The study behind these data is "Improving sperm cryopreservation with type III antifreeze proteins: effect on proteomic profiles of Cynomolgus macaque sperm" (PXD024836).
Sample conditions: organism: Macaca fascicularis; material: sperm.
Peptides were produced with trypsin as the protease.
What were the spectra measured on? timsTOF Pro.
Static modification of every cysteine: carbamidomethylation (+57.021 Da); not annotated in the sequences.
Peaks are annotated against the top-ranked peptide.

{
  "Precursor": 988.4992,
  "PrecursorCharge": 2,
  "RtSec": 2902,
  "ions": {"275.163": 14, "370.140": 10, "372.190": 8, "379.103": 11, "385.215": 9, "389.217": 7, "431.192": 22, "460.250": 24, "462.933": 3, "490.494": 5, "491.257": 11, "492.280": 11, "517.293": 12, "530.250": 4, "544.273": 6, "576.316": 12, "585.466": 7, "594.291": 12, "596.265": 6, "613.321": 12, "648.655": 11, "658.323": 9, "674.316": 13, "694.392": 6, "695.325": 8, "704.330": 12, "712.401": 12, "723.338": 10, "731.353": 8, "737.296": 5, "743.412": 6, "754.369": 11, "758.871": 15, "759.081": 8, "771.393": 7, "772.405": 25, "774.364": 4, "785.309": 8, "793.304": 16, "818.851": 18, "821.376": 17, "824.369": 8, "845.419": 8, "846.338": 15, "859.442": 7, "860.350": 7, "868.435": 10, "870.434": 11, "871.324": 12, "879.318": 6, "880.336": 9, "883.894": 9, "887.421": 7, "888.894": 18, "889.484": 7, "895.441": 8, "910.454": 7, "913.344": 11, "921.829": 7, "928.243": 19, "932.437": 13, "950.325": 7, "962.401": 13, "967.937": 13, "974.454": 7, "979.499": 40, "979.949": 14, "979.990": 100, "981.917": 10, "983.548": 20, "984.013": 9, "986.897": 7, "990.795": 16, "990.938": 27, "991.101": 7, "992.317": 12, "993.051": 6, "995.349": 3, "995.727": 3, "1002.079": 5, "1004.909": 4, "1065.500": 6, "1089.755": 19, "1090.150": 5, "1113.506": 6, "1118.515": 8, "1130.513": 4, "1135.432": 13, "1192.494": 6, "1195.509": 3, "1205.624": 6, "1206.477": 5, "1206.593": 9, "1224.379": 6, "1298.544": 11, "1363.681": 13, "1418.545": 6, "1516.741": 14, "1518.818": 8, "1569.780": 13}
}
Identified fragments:
372.190	b3-NH3
385.215	y3
389.217	b3
460.250	b4
594.291	y10-H2O²⁺
613.321	y5
694.392	y6-H2O
712.401	y6
754.369	b7-NH3
758.871	y13²⁺
771.393	b7
868.435	b8
979.499	precursor-H2O²⁺
979.990	precursor-NH3²⁺
1205.624	y10
1363.681	b12
1516.741	y13
1569.780	y14-H2O
Best hit: QIFAPDVPQMHVIDHTK
Posterior probability: 35%